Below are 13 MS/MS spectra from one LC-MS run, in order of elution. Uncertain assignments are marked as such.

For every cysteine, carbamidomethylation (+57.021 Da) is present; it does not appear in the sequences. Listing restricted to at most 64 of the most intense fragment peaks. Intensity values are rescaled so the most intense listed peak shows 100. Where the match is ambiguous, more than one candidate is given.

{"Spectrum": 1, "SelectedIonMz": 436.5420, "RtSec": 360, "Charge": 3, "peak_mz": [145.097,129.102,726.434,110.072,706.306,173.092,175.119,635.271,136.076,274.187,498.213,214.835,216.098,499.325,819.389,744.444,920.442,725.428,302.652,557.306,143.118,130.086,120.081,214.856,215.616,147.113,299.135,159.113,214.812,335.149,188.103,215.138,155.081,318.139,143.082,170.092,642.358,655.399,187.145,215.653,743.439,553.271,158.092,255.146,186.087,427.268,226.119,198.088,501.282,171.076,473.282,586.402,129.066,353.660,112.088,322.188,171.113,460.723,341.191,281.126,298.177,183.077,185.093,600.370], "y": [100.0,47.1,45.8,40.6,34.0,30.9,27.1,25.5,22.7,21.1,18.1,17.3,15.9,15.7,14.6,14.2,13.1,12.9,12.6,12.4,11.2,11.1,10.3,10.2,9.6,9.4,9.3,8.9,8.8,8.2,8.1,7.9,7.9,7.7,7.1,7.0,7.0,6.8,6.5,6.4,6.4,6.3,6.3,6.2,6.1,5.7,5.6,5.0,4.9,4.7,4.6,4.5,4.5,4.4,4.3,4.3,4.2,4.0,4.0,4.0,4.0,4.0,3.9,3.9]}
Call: TANTTLAHYCR
Match probability: 99%
Labelled peaks:
H immonium: 110.072
R-NH3 immonium: 112.088
Y immonium: 136.076
a2: 145.097
b2-H2O: 155.081
y1-NH3: 158.092
b2: 173.092
y1: 175.119
int AN: 186.087
int TL-CO: 187.145
int NT-CO: 188.103
int NT-H2O: 198.088
int TL: 215.138
int NT: 216.098
y4^2: 318.139
int LAH: 322.188
y2: 335.149
y5^2: 353.660
y7^2: 460.723
y3: 498.213
y4: 635.271
y5: 706.306
y6: 819.389
y7: 920.442

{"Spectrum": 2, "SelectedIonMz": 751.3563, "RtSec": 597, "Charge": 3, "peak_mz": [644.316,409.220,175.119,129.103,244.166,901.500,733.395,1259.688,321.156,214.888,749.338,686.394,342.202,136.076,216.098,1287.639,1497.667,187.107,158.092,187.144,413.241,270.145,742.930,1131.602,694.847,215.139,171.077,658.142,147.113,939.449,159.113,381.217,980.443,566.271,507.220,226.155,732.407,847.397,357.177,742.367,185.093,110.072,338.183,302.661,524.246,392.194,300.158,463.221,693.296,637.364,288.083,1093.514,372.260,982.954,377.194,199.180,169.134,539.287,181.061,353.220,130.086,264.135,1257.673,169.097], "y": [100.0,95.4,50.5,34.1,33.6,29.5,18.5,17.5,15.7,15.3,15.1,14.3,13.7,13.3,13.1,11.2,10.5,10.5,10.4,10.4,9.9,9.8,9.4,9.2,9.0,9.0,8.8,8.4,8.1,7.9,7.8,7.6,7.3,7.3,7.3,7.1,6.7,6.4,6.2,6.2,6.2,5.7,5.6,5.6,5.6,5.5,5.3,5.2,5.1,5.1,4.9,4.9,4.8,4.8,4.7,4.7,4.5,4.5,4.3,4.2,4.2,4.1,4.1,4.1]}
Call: VSTSPSPVPHDTDDVHEYAAK
Match probability: 90%
Labelled peaks:
H immonium: 110.072
y1-H2O: 129.103
y1-NH3: 130.086
Y immonium: 136.076
y1: 147.113
a2: 159.113
b2-H2O: 169.097
b2: 187.107
b3-H2O: 270.145
b4-H2O: 357.177
int PSPV: 381.217
y7^2: 409.220
y9^2: 524.246
y13^2: 749.338
y15^2: 847.397
y17^2: 939.449
y18^2: 982.954
y13: 1497.667

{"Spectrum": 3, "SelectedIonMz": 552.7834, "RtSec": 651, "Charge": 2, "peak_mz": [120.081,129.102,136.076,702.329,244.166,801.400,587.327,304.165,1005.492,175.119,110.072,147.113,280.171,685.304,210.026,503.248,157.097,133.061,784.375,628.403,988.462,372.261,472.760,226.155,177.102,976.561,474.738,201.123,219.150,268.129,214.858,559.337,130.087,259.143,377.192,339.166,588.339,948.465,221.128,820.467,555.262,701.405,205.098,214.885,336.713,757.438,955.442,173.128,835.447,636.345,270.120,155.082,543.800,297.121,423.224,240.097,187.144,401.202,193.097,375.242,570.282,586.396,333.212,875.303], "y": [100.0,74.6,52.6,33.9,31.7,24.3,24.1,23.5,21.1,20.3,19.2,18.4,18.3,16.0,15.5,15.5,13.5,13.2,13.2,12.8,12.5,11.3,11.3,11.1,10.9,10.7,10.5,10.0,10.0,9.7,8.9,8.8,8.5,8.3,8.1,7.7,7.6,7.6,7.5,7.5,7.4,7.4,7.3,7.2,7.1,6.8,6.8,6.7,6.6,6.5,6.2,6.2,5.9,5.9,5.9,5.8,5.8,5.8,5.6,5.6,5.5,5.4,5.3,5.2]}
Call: VGFVFREHN
Match probability: 99%
Labelled peaks:
H immonium: 110.072
F immonium: 120.081
a2: 129.102
y1: 133.061
b2: 157.097
int GF-CO: 177.102
int GF: 205.098
y2: 270.120
b3: 304.165
y6^2: 401.202
y7^2: 474.738
y8^2: 503.248
y4: 555.262
int FREH: 570.282
y5-NH3: 685.304
y5: 702.329
y6-NH3: 784.375
y6: 801.400
b7: 835.447
y7: 948.465
y8-NH3: 988.462
y8: 1005.492

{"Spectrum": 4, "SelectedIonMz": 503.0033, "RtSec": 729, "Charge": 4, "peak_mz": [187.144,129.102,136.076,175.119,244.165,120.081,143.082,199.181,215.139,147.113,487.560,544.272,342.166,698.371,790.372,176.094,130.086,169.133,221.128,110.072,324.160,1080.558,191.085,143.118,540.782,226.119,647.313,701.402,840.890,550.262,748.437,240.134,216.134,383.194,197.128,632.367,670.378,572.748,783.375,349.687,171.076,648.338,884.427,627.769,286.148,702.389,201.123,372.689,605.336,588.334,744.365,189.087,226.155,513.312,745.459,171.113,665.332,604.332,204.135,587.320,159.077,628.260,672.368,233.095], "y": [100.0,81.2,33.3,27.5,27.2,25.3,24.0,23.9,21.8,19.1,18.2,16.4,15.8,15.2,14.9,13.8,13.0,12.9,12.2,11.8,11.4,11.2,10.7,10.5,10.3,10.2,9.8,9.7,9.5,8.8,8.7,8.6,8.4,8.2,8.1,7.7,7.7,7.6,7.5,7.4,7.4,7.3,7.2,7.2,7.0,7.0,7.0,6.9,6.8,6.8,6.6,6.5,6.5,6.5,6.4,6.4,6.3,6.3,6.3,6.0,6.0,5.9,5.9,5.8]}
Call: LLTDNDCRLEICTEKK picked at isotope +1
Match probability: 85%
Could also be: anything else (prob. 15%)
Labelled peaks:
y1-H2O: 129.102
y1-NH3: 130.086
y1: 147.113
a2: 199.181
y5-H2O^2: 324.160
y5-H2O: 647.313
y5: 665.332
y12^2: 783.375
y13^2: 840.890

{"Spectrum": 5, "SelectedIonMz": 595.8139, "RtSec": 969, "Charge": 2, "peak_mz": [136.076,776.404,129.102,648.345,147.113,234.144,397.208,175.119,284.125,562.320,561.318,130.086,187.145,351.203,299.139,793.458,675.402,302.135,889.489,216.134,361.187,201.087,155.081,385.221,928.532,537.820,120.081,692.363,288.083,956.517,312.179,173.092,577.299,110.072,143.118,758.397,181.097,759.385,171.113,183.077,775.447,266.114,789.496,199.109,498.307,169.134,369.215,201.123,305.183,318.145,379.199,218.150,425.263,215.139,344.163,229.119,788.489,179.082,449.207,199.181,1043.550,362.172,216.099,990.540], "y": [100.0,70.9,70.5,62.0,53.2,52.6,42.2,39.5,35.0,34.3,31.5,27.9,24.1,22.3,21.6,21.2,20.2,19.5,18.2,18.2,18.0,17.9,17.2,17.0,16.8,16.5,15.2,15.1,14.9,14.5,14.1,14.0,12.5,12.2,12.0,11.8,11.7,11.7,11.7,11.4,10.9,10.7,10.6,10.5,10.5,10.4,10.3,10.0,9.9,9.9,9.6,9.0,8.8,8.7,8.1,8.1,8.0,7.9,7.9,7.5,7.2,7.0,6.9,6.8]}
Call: EATIQSPVW(+3.99)R
Match probability: 85%
Could also be: anything else (prob. 15%)
Labelled peaks:
a2: 173.092
y1: 175.119
b2-H2O: 183.077
b2: 201.087
b3-H2O: 284.125
b3: 302.135
b4-H2O: 397.208
y4: 561.318
y5: 648.345
y6-H2O: 758.397
y6-NH3: 759.385
y6: 776.404
y7: 889.489
y8: 990.540

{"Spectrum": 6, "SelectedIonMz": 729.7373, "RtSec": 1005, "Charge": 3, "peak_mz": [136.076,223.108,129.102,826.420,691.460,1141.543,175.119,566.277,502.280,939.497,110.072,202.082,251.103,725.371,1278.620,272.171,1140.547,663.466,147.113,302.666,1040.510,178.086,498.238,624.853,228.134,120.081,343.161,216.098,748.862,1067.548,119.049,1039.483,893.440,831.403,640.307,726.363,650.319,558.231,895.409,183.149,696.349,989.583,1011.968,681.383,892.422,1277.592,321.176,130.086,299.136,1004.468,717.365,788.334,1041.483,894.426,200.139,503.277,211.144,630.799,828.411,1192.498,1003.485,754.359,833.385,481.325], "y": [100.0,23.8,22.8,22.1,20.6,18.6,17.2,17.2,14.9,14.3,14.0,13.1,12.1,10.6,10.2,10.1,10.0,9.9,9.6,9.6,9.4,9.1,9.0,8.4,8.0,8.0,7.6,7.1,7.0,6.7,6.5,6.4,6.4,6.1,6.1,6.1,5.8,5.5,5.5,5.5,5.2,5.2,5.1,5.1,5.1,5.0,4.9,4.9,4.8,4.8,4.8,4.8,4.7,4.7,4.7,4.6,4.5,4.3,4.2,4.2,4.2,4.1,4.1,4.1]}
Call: KRPVPIPGSGMQLTNIS(+27.99)HAR
Match probability: 40%
Could also be: anything else (prob. 60%)
Labelled peaks:
H immonium: 110.072
y1: 175.119
int GSG: 202.082
int PGSG: 299.136
int NIS(+27.99): 343.161
b4: 481.325
y4: 498.238
int PGSGMQ: 558.231
b12^2: 624.853
a6: 663.466
b13^2: 681.383
b6: 691.460
y6: 725.371
y14^2: 748.862
y7: 826.420
y8: 939.497
b10: 989.583
y9: 1067.548

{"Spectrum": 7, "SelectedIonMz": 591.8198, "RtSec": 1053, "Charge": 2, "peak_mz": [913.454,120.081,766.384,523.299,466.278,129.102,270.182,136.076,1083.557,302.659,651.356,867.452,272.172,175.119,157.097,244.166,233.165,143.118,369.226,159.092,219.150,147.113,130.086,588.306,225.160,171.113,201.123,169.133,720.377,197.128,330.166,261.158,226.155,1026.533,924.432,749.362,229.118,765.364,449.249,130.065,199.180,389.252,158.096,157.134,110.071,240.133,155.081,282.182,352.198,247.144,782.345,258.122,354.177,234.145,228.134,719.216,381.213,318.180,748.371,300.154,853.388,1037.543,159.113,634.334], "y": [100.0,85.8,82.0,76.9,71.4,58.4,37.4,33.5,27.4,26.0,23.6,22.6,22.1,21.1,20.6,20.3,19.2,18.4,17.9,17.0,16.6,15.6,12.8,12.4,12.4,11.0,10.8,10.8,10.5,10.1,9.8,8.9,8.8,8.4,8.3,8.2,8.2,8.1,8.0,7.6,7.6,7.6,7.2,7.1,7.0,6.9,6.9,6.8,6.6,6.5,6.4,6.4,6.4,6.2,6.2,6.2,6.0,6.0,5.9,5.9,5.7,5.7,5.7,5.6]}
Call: VGIFS(+27.99)QGPPPR
Match probability: 90%
Labelled peaks:
F immonium: 120.081
a2: 129.102
int GI-CO: 143.118
int GP: 155.081
b2: 157.097
int GI: 171.113
y1: 175.119
int IF-CO: 233.165
int IF: 261.158
b3: 270.182
y2: 272.172
int GIF: 318.180
y3-NH3: 352.198
y3: 369.226
y4-NH3: 449.249
y4: 466.278
y5: 523.299
y6-NH3: 634.334
y6: 651.356
y7-H2O: 748.371
y7-NH3: 749.362
y7: 766.384
y8: 913.454
y9: 1026.533
y10: 1083.557

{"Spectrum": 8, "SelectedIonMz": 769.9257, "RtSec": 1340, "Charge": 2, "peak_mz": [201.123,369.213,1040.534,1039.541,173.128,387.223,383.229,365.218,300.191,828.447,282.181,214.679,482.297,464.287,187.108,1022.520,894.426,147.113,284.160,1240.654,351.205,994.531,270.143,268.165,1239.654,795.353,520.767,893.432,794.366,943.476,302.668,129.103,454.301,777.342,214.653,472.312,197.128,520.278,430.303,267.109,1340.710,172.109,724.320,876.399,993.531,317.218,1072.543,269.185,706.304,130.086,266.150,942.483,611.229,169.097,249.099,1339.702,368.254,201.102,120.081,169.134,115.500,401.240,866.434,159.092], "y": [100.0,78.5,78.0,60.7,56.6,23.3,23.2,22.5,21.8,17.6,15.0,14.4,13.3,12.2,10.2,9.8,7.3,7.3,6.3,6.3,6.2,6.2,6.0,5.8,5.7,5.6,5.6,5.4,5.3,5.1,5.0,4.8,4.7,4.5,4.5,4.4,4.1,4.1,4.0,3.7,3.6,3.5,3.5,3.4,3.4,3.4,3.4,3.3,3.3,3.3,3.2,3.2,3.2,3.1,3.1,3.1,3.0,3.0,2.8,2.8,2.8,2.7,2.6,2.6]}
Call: TVVSIPNGPS(+27.99)ELAVK
Match probability: 85%
Could also be: anything else (prob. 15%)
Labelled peaks:
y1-H2O: 129.103
y1-NH3: 130.086
y1: 147.113
int VS-H2O: 169.097
a2: 173.128
int VS: 187.108
b2: 201.123
b3-H2O: 282.181
b3: 300.191
y3: 317.218
b4-H2O: 369.213
b4: 387.223
y4: 430.303
b5-H2O: 482.297
y10^2: 520.278
y8: 828.447
y9: 942.483
y10-NH3: 1022.520
y10: 1039.541
y12: 1239.654
y12 13C: 1240.654

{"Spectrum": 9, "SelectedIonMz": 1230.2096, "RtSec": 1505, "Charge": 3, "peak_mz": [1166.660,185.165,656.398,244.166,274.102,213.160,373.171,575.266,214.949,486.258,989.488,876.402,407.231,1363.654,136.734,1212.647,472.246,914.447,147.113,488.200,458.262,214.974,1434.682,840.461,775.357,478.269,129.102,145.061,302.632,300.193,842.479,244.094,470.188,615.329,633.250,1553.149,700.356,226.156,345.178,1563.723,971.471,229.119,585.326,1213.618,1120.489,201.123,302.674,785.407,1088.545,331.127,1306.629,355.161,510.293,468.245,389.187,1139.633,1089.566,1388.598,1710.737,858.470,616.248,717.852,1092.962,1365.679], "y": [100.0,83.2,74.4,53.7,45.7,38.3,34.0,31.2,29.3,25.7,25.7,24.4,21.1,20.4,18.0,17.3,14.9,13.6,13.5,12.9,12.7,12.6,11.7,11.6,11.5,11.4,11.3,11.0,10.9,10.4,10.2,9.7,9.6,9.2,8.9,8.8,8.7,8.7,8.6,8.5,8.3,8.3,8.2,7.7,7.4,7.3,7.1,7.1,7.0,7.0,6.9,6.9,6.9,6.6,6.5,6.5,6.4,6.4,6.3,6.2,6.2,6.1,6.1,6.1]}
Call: VISGEVDQSDQSFLDDDQM(+15.99)EAGW(+31.99)VLTCHAYPK
Match probability: 90%
Labelled peaks:
y1-H2O: 129.102
y1: 147.113
a2: 185.165
b2: 213.160
y2-H2O: 226.156
y2: 244.166
int SGE: 274.102
b3: 300.193
int DQS: 331.127
int SGEV: 373.171
y3: 407.231
a5: 458.262
b5-H2O: 468.245
y4: 478.269
b5: 486.258
b6: 585.326
y5: 615.329
b7: 700.356
y12^2: 717.852
y6: 775.357
y7: 876.402
y8-H2O: 971.471
y8: 989.488
y9: 1088.545
y10: 1306.629
y11: 1363.654
y12: 1434.682
y13: 1563.723
y14: 1710.737

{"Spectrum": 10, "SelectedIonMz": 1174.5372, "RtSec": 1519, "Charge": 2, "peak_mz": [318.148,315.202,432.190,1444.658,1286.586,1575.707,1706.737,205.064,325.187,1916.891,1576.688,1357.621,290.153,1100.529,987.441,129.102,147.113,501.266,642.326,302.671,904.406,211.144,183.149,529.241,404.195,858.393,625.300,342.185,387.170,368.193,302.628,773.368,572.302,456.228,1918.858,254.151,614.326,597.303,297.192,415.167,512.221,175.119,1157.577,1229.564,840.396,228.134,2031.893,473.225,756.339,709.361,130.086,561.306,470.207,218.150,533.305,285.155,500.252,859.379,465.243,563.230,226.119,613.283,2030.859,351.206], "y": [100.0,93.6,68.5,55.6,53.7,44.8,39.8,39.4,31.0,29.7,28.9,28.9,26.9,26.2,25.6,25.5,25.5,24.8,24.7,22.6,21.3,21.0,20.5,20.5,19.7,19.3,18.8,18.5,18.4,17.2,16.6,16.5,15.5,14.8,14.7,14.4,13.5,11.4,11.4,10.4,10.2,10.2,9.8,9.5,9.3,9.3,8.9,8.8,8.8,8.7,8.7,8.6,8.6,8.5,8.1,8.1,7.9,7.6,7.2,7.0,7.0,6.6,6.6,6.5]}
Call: M(+15.99)GINPIMMSAGELES(+27.99)GNAGEPAK
Match probability: 85%
Could also be: anything else (prob. 15%)
Labelled peaks:
y1-H2O: 129.102
y1-NH3: 130.086
y1: 147.113
int PI-CO: 183.149
b2: 205.064
int PI: 211.144
y2: 218.150
int IN: 228.134
b3-CH4SO: 254.151
int GIN: 285.155
a3: 290.153
y3-H2O: 297.192
y3: 315.202
b3: 318.148
int INP: 325.187
int PIM: 342.185
b4-CH4SO: 368.193
a4: 404.195
b4-NH3: 415.167
b4: 432.190
int NPIM: 456.228
b5-CH4SO: 465.243
int PIMM: 473.225
y5: 501.266
b5-NH3: 512.221
b5: 529.241
y6: 572.302
b6-NH3: 625.300
b6: 642.326
b7-NH3: 756.339
b7: 773.368
y9: 858.393
b8: 904.406
y10: 987.441
y11: 1100.529
y12: 1229.564
y13: 1286.586
y14: 1357.621
y15: 1444.658
y16: 1575.707
y17: 1706.737

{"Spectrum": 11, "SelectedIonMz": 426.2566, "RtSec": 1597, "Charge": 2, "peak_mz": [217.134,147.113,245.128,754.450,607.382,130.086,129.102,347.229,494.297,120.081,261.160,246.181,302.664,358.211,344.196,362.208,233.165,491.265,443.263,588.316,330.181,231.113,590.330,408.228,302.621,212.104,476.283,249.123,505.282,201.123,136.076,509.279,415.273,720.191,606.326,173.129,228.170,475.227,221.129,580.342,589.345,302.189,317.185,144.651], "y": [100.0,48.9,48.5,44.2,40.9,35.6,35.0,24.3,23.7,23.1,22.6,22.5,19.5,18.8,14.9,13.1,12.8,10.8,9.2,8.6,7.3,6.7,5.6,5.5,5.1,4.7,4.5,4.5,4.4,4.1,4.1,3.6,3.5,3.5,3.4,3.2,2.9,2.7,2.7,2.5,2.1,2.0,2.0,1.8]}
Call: PFLFTVK
Match probability: 99%
Labelled peaks:
F immonium: 120.081
y1-H2O: 129.102
y1-NH3: 130.086
y1: 147.113
int TV-CO: 173.129
int TV: 201.123
a2: 217.134
int FT-CO: 221.129
y2-H2O: 228.170
int FT-H2O: 231.113
int FL-CO: 233.165
b2: 245.128
y2: 246.181
int FT: 249.123
int FL: 261.160
int LFT-H2O: 344.196
y3: 347.229
b3: 358.211
int LFT: 362.208
int FLF: 408.228
y4-H2O: 476.283
y4: 494.297
b4: 505.282
int FLFT: 509.279
b5-H2O: 588.316
b5: 606.326
y5: 607.382
y6: 754.450

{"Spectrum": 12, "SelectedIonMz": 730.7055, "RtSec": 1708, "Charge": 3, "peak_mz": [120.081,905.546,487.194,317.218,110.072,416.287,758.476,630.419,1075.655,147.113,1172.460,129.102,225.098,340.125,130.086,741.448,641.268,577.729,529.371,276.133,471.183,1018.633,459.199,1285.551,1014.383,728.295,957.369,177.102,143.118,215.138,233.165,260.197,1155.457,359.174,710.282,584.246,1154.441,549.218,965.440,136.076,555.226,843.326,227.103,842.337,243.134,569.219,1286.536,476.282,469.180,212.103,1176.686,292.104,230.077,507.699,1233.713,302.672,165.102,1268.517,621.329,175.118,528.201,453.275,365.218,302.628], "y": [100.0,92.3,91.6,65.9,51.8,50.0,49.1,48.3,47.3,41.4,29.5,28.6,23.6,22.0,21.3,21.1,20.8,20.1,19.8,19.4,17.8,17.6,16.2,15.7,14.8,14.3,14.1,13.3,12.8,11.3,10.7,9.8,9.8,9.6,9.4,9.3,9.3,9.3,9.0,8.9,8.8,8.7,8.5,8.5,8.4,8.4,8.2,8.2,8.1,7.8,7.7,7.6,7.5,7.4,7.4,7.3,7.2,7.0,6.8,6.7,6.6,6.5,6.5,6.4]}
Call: HSDFPGSNN(+0.98)GTGLFQTIVGLK
Match probability: 75%
Could also be: HSDFPGSN(+0.98)NGTGLFQTIVGLK (prob. 20%)
Labelled peaks for the leading candidate:
H immonium: 110.072
F immonium: 120.081
y1-H2O: 129.102
y1-NH3: 130.086
y1: 147.113
int TI: 215.138
b2: 225.098
int NN(+0.98): 230.077
y2: 260.197
int FQ: 276.133
y3: 317.218
b3: 340.125
y4: 416.287
y8^2: 453.275
a4: 459.199
b4-H2O: 469.180
int PGSNN(+0.98): 471.183
b4: 487.194
b10^2: 507.699
int PGSNN(+0.98)G: 528.201
y5: 529.371
b11-H2O^2: 549.218
b12-H2O^2: 577.729
b5: 584.246
y6: 630.419
b6: 641.268
b7: 728.295
y7-NH3: 741.448
y7: 758.476
b8: 842.337
y8: 905.546
b9: 957.369
b10: 1014.383
y9: 1018.633
y10: 1075.655
b12-H2O: 1154.441
b12: 1172.460
y12: 1233.713
b13-NH3: 1268.517
b13: 1285.551

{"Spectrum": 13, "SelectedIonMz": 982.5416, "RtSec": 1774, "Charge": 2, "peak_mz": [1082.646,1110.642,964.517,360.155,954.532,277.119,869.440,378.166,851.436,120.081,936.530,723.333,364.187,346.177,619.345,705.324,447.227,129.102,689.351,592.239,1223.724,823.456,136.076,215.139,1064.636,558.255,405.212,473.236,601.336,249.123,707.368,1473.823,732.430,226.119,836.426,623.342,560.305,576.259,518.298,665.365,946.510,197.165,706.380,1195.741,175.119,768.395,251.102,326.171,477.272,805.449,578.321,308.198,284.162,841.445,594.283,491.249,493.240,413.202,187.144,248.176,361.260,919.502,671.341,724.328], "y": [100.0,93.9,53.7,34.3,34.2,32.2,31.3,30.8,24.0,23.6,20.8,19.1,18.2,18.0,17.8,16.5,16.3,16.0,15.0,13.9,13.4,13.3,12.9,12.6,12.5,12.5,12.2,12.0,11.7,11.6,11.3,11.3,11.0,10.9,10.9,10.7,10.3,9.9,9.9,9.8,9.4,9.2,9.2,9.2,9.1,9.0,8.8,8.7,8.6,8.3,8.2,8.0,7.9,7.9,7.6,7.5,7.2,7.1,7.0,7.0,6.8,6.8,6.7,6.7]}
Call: FETLSYLPPLSVES(+27.99)LLK
Match probability: 20%
Could also be: FETLSYLPPLS(+27.99)VESLLK (prob. 15%); anything else (prob. 65%)
Labelled peaks for the leading candidate:
F immonium: 120.081
y1-H2O: 129.102
Y immonium: 136.076
a2: 249.123
b2: 277.119
int LPP: 308.198
int LSY-H2O: 346.177
b3-H2O: 360.155
int LSY: 364.187
b3: 378.166
b4-H2O: 473.236
int LSYL: 477.272
b4: 491.249
int PPLSVE: 623.342
b6-H2O: 723.333
b7-H2O: 836.426
y10: 1110.642
y11: 1223.724
y13: 1473.823

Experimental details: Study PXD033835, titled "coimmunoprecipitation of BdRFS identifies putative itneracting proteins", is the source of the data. The sample was obtained from Brachypodium distachyon. Conditions of this sample: material: leaf; health: healthy; extract: co-immunoprecipitation eluate, in-gel trypsin digest. Protease used: trypsin. The peptide ions were fragmented by HCD; the mass spectrometer was Q Exactive HF.